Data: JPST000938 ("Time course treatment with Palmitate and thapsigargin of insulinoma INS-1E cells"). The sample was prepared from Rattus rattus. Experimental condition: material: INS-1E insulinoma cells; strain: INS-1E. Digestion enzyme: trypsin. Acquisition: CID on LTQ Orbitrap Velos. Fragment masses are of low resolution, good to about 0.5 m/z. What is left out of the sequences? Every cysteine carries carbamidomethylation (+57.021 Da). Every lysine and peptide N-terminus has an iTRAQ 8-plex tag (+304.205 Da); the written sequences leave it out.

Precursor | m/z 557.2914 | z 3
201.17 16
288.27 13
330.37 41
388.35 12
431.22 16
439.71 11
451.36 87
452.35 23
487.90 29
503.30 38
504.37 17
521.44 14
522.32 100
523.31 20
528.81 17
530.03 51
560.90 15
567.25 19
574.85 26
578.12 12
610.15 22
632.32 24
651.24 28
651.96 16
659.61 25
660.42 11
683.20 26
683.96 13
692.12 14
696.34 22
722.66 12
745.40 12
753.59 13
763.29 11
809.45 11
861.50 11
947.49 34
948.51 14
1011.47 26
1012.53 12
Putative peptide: M(ox)DEISDHAK
P(correct): 99%
PTMs: oxidation on M1; Elemental formula: C56[13C]14H116N18[15N]2O24S; Calculated monoisotopic mass: 1668.8602 Da; Explained intensity: 48%; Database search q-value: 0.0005; Measured neutral mass: 1668.852 Da; Order not shown by the fragments: M1-D2, S5-D6
Fragment ions: 522.32 = y2; 451.36 = y1; 330.37 = y3(2+); 487.90 = y6(2+); 574.85 = b7(2+); 1011.47 = b6; 610.15 = y8(2+) or b8(2+); 696.34 = b3; 523.31 = y2 13C; 567.25 = b2; 431.22 = y5(2+); 1012.53 = b6 13C; 861.50 = y5; 439.71 = b5-H2O(2+); 809.45 = b4